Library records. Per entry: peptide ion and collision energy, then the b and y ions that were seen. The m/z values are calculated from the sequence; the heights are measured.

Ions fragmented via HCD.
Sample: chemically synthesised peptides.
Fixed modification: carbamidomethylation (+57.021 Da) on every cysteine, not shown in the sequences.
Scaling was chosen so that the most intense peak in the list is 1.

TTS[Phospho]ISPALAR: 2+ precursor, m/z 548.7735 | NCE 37
175.119|0.14 "y1"
203.103|0.18 "b2"
246.156|0.06 "y2"
264.169|0.12 "y5^2+"
307.685|0.02 "y6^2+"
359.240|0.06 "y3"
370.101|0.04 "b3"
430.277|0.10 "y4"
527.330|0.83 "y5"
614.362|1.00 "y6"
727.446|0.23 "y7"
894.444|0.04 "y8"

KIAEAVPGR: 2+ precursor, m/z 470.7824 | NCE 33
175.119|0.03 "y1"
242.186|0.05 "b2"
313.223|0.02 "b3"
329.193|0.14 "y3"
428.262|0.07 "y4"
499.299|0.23 "y5"
612.372|0.02 "b6"
628.341|0.18 "y6"
699.378|1.00 "y7"
812.462|0.34 "y8"

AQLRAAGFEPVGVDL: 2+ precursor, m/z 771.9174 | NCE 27
132.102|0.02 "y1"
200.103|0.06 "b2"
247.129|0.45 "y2"
313.187|0.01 "b3"
346.197|0.05 "y3"
403.219|0.11 "y4"
408.230|0.02 "b8^2+"
469.288|0.03 "b4"
472.751|0.12 "b9^2+"
502.287|0.02 "y5"
521.277|0.29 "b10^2+"
540.325|0.04 "b5"
570.812|0.14 "b11^2+"
599.340|1.00 "y6"
611.362|0.13 "b6"
648.857|0.17 "b13^2+"
668.384|0.04 "b7"
706.370|0.04 "b14^2+"
728.383|0.05 "y7"
815.452|0.21 "b8"
944.495|0.89 "b9"
1041.548|0.01 "b10"
1140.616|0.31 "b11"
1197.637|0.22 "b12"
1230.648|0.01 "y12"
1296.706|0.08 "b13"
1343.732|0.02 "y13"
1411.733|0.01 "b14"

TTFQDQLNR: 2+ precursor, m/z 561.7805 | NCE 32
175.119|0.30 "y1"
203.103|0.30 "b2"
289.162|0.18 "y2"
387.199|0.04 "y6^2+"
402.246|0.17 "y3"
460.733|0.09 "y7^2+"
530.305|0.48 "y4"
645.331|1.00 "y5"
773.390|0.77 "y6"
920.458|0.97 "y7"
948.442|0.09 "b8"
1021.506|0.06 "y8"

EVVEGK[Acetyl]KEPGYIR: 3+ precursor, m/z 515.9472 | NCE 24
175.119|0.03 "y1"
229.118|0.36 "b2"
288.203|0.03 "y2"
303.174|0.34 "y5^2+"
328.187|0.03 "b3"
431.743|0.13 "y7^2+"
451.266|0.04 "y3"
508.288|0.10 "y4"
516.795|0.09 "y8^2+"
545.306|0.85 "y9^2+"
605.341|0.61 "y5"
609.828|0.86 "y10^2+"
659.362|1.00 "y11^2+"
708.896|0.04 "y12^2+"
734.383|0.06 "y6"
862.478|0.03 "y7"
941.494|0.02 "b8"

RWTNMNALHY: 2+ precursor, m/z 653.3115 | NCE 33
182.081|0.02 "y1"
319.140|0.79 "y2"
402.185|0.08 "b6^2+"
432.224|0.04 "y3"
437.703|0.16 "b7^2+"
444.235|0.01 "b3"
503.261|0.01 "y4"
558.278|0.07 "b4"
562.775|0.15 "b9^2+"
689.319|0.10 "b5"
803.362|0.19 "b6"
874.399|0.55 "b7"
963.435|0.01 "y8"
987.483|1.00 "b8"

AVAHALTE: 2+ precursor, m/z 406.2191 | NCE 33
148.060|1.00 "y1"
171.113|0.20 "b2"
242.150|0.03 "b3"
249.108|0.38 "y2"
379.209|0.53 "b4"
450.246|0.82 "b5"
563.330|0.29 "b6"
641.325|0.08 "y6"

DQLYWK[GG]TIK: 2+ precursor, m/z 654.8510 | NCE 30
147.113|0.14 "y1"
244.093|1.00 "b2"
260.197|0.05 "y2"
357.177|0.32 "b3"
361.245|0.12 "y3"
476.766|0.02 "y6^2+"
520.240|0.04 "b4"
603.382|0.24 "y4"
706.320|0.02 "b5"
789.462|0.46 "y5"
952.525|0.51 "y6"
1065.609|0.28 "y7"

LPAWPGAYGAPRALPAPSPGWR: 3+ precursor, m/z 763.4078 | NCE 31
175.119|0.02 "y1"
211.144|0.05 "b2"
282.181|0.08 "b3"
468.261|0.05 "b4"
716.894|0.02 "y14^2+"
798.426|0.03 "y15^2+"
833.944|0.02 "y16^2+"
862.455|0.07 "y17^2+"
867.447|0.02 "y8"
910.981|1.00 "y18^2+"
1004.021|0.09 "y19^2+"
1039.540|0.12 "y20^2+"
1088.066|0.03 "y21^2+"

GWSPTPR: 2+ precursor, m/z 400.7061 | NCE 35
175.119|0.12 "y1"
235.640|0.17 "y4^2+"
244.108|0.37 "b2"
272.172|0.30 "y2"
331.140|0.02 "b3"
373.219|0.14 "y3"
470.272|0.57 "y4"
557.304|1.00 "y5"